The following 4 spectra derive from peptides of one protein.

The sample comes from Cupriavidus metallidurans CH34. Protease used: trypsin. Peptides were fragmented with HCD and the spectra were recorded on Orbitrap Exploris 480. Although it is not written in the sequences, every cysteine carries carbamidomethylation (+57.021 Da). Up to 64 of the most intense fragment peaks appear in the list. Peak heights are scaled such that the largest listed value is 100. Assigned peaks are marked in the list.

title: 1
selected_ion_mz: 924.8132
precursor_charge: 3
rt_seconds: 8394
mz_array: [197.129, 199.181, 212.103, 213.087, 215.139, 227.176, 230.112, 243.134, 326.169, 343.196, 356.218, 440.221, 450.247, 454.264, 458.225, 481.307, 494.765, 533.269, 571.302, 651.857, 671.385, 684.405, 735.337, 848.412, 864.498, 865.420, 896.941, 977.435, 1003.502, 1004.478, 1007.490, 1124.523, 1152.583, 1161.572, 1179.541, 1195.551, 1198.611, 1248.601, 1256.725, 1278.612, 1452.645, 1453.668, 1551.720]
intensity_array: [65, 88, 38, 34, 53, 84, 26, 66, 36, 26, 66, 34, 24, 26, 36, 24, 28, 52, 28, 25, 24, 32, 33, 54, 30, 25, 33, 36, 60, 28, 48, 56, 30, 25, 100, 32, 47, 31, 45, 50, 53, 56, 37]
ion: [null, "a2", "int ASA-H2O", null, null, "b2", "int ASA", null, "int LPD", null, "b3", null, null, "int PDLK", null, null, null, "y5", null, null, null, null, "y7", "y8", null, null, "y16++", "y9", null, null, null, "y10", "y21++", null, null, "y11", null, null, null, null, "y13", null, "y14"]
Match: ILEIEGLPDLKVEQAFELSDASAER
Posterior probability: 0.99

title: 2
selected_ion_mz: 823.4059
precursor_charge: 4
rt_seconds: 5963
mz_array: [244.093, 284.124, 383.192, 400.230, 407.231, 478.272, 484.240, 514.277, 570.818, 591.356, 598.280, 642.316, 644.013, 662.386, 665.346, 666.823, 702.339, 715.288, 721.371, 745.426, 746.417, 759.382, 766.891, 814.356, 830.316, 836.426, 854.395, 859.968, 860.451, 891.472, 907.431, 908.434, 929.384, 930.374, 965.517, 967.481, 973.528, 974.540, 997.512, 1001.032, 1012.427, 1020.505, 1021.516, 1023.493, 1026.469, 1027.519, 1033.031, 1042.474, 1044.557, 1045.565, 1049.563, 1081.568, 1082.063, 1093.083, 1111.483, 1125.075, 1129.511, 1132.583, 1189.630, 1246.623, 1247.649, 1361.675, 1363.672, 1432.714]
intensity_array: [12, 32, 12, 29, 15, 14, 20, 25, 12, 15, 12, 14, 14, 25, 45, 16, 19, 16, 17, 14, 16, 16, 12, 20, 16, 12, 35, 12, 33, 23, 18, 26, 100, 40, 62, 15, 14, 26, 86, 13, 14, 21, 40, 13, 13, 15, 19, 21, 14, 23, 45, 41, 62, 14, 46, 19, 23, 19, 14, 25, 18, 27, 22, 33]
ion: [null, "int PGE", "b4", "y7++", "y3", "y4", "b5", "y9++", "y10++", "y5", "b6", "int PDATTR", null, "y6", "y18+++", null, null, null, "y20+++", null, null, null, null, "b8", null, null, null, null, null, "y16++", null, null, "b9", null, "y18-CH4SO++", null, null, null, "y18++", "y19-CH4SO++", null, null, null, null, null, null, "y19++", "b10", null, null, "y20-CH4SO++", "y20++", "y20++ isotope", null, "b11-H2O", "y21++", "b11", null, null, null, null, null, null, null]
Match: VPGETNTDDLSPAPDATTRPDIPMHALAM[Oxidation]LK
Posterior probability: 0.98

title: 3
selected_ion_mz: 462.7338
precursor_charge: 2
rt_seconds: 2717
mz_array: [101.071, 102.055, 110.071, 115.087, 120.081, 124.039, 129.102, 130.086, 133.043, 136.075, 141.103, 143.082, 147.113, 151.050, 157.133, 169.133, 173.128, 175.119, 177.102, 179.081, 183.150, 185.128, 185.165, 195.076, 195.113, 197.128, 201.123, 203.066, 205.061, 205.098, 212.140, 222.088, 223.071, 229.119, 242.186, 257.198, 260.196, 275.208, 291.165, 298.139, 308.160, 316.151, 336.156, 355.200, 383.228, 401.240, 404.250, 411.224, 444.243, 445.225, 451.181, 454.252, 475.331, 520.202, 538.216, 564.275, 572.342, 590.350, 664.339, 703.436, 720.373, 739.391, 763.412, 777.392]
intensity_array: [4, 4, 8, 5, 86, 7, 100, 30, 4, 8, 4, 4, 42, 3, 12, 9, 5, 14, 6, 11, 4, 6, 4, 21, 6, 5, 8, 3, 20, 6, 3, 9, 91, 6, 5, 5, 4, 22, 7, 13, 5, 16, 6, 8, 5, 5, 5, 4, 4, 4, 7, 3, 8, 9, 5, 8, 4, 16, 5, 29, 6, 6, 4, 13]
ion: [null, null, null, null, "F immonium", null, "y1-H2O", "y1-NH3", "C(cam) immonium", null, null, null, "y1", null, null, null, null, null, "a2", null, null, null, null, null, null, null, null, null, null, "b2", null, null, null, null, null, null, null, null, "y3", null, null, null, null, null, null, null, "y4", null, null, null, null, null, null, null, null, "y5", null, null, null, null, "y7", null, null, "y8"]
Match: FGGVCLGSK
Posterior probability: 0.99

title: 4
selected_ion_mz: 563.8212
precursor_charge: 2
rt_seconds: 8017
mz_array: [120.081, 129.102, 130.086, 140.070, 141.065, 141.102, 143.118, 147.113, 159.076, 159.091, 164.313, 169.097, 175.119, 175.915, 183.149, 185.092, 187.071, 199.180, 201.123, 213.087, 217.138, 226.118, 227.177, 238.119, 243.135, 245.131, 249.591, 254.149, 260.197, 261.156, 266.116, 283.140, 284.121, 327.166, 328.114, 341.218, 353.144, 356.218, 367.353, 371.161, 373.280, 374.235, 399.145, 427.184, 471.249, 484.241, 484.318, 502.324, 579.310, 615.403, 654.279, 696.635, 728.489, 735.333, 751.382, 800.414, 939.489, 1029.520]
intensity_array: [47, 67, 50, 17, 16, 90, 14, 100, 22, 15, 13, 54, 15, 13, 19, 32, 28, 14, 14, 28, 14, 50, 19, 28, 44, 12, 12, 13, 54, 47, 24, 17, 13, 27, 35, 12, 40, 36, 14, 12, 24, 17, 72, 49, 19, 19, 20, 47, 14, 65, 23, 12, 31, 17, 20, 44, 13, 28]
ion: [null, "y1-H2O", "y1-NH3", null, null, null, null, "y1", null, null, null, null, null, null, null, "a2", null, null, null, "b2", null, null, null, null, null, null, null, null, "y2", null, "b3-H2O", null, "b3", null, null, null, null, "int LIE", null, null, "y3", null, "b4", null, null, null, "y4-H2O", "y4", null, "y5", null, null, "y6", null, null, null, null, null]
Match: [Gln->pyro-Glu]-QTADLIELIK
Posterior probability: 0.99

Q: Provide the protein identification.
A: Aconitate hydratase B (acnB, Q1LCH1).

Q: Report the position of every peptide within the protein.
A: QTADLIELIK (26-35), VPGETNTDDLSPAPDATTRPDIPMHALAMLK (173-203), FGGVCLGSK (271-279), ILEIEGLPDLKVEQAFELSDASAER (581-605).

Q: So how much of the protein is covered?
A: They account for 75 of the protein's 863 residues (9%).